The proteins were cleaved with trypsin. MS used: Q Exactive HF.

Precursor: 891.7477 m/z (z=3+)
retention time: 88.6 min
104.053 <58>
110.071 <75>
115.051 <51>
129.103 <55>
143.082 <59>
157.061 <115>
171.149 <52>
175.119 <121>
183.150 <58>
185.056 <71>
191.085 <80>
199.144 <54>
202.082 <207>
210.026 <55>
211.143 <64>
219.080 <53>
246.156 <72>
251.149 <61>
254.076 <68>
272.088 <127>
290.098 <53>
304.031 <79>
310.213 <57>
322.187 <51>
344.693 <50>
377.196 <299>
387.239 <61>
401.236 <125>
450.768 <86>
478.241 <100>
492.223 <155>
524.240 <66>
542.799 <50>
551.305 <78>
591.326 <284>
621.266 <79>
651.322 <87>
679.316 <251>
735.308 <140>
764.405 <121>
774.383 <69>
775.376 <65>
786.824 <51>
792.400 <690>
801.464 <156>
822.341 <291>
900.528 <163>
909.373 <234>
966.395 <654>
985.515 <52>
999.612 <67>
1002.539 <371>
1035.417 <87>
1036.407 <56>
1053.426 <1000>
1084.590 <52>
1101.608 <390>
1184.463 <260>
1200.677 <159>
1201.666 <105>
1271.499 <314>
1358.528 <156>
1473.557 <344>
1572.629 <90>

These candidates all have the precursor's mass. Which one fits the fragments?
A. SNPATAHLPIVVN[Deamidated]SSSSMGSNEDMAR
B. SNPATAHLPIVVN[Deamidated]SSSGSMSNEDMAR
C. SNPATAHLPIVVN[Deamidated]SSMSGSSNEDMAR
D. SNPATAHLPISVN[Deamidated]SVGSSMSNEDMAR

C
Matched b and y ions by option: 20 for A, 20 for B, 22 for C and 12 for D.

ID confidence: 99%
Annotated peaks: 1053.426: y10; 792.400: b8; 966.395: y9; 1101.608: b11; 1002.539: b10; 1473.557: y14; 1271.499: y12; 377.196: y3; 822.341: y7; 591.326: int. PATAHL; 1184.463: y11; 679.316: b7; 909.373: y8; 202.082: b2; 1200.677: b12; 1358.528: y13; 492.223: y4; 735.308: y6; 272.088: int. N[Deamidated]SS-H2O; 175.119: y1; 764.405: a8; 478.241: int. PATAH; 1572.629: y15; 1035.417: y10-H2O; 651.322: a7; 191.085: int. SM-CO; 621.266: y5; 551.305: b11++; 110.071: Imm-H; 246.156: y2; 185.056: b2-NH3; 774.383: b8-H2O; 775.376: b8-NH3; 211.143: int. LP; 251.149: int. HL; 183.150: int. LP-CO; 104.053: Imm-M; 310.213: int. PIV; 1036.407: y10-NH3; 199.144: int. VV; 290.098: int. N[Deamidated]SS; 219.080: int. SM; 171.149: int. VV-CO; 985.515: b10-NH3; 322.187: int. AHL